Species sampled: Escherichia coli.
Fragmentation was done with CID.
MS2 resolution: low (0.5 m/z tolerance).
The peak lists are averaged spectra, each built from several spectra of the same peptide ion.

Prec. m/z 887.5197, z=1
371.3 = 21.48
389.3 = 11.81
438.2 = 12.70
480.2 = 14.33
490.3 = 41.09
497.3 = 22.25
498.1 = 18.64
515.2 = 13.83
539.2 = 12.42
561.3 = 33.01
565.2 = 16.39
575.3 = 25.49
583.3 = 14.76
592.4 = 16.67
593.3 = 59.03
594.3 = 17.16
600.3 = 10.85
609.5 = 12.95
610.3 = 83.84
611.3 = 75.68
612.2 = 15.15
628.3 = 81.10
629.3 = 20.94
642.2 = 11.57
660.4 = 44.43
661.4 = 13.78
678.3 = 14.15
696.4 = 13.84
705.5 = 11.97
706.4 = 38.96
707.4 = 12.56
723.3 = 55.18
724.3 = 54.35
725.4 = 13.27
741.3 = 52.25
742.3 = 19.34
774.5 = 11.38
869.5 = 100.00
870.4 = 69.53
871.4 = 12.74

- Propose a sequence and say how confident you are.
  INVATELK
Assignment confidence: 99%
Alternatives: nothing close

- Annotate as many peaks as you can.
  - 389.3: y(3)+
- 490.3: y(4)+
- 561.3: y(5)+
- 660.4: y(6)+
- 774.5: y(7)+
- 628.3: b(6)+
- 741.3: b(7)+
- 610.3: b(6)-H2O+
- 723.3: b(7)-H2O+
- 600.3: a(6)+
- 869.5: prec-H2O+
- 629.3: b(6)+ iso1
- 661.4: y(6)+ iso1
- 742.3: b(7)+ iso1

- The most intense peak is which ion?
  m/z 869.5 is due to prec-H2O+, that is, the whole peptide after loss of water.

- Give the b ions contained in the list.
  b6 and b7.